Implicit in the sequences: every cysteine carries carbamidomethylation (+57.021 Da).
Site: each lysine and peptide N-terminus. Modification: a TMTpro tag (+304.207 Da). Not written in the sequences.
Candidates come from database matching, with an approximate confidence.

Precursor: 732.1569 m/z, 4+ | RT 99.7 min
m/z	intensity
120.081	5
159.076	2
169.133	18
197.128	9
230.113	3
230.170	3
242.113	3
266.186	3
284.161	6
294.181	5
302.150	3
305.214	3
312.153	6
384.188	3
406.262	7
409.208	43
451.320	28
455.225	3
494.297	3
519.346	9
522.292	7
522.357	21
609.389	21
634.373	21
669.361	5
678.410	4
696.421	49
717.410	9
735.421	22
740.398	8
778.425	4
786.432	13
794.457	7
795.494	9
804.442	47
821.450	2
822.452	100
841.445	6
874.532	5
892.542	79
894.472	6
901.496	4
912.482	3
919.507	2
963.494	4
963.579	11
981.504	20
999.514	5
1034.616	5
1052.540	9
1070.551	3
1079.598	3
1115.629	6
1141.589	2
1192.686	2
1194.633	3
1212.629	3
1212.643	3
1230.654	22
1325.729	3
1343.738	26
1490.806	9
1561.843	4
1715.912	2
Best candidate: TIDTSPPVDIFATASAAAPVSSAK (confidence 0.99)
Modified residues: only the fixed ones; Formula: C118[13C]14H215N27[15N]4O42; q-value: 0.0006; Protein: Clathrin coat assembly protein AP180 (Snap91, Q05140); Position in protein: 321-344; Protein's organism: Rattus norvegicus; Precursor neutral mass: 2924.598 Da
Assignments:
451.320,y1+
522.357,y2+
609.389,y3+
696.421,y4+
795.494,y5+
892.542,y6+
963.579,y7+
1034.616,y8+
1192.686,y10+
406.262,b1+
519.346,b2+
634.373,b3+
735.421,b4+
822.452,b5+
919.507,b6+
1115.629,b8+
1230.654,b9+
1343.738,b10+
1490.806,b11+
1561.843,b12+
678.410,y4-H2O+
874.532,y6-H2O+
717.410,b4-H2O+
804.442,b5-H2O+
901.496,b6-H2O+
1212.643,b9-H2O+
1325.729,b10-H2O+
1715.912,b14-H2O+
794.457,a5+
159.076,int AS
169.133,int PV-CO
197.128,int PV
230.113,int ASA
284.161,int PVS
294.181,int PPV
312.153,int PVD
409.208,int PPVD
522.292,int PPVDI
669.361,int PPVDIF
120.081,immonium F
305.214,whole tag

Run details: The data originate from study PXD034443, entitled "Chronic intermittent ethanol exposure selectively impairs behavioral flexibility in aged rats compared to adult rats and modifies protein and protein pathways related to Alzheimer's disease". The analysed material came from Rattus norvegicus. Experimental condition: material: hippocampus; time: young adult (8 weeks old at start); tmt mix: ethanol gavage and water gavage rats; fraction: 7. The proteins underwent trypsin digestion. These spectra were measured on Q Exactive HF.